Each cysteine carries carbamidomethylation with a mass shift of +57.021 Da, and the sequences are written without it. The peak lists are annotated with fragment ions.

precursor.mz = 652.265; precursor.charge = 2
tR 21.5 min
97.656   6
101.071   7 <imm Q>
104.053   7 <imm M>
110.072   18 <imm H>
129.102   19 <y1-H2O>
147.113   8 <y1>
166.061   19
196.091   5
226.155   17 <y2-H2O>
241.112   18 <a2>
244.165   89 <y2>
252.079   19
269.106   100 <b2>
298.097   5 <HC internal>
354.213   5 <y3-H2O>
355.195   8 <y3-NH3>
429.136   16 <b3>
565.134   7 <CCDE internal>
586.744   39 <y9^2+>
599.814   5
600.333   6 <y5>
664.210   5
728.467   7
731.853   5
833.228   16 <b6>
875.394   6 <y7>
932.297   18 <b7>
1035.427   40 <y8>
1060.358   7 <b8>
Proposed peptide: MHCCDEVQPK (99%)
Theoretical neutral mass: 1302.5155 Da
Intensity explained: 87%
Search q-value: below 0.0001
Source protein: DNA replication licensing factor MCM6 (MCM6, Q14566)
Residues: 634-643
Protein's organism: Homo sapiens
Precursor neutral mass: 1302.515 Da

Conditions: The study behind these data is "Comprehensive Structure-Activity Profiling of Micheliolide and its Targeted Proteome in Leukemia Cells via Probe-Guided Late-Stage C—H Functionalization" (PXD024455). The sample was obtained from Homo sapiens. Sample conditions: strain: M9-ENL1; material: cell lysate; extract: neutravidin pull-down with biotinylated micheliolide probe. Proteins were cut into peptides with trypsin. Fragmentation: HCD; instrument: Q Exactive Plus.